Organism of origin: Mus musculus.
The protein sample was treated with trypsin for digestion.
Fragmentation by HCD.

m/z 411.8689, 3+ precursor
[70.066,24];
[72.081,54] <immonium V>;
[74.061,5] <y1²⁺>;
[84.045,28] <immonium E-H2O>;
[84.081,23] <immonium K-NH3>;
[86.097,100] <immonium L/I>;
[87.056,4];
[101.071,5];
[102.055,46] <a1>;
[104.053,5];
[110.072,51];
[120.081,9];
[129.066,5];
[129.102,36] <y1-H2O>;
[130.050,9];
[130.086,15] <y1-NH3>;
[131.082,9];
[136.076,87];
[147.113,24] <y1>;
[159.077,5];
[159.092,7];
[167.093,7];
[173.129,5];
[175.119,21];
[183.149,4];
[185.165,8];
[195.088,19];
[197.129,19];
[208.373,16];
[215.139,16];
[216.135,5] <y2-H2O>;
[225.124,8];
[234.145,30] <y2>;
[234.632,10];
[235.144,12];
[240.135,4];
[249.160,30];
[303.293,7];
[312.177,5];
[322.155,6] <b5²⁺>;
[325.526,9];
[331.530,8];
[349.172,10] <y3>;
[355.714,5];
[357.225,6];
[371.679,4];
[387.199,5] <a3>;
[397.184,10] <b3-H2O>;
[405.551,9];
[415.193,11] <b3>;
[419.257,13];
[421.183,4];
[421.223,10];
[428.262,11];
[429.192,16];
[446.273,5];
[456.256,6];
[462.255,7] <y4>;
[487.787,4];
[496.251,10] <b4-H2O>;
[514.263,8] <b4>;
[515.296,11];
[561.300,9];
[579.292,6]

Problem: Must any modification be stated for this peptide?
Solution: No, nothing to report.

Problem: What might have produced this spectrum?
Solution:
  EREVEELDSK	near certain, 99%

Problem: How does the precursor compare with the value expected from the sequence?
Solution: That is an error of -2.9 ppm, since the calculated m/z is 411.8701.

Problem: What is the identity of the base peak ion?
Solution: It is immonium L/I at m/z 86.097: the immonium ion of leucine or isoleucine.

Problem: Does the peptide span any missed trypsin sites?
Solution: Count: 1. Location: after R2.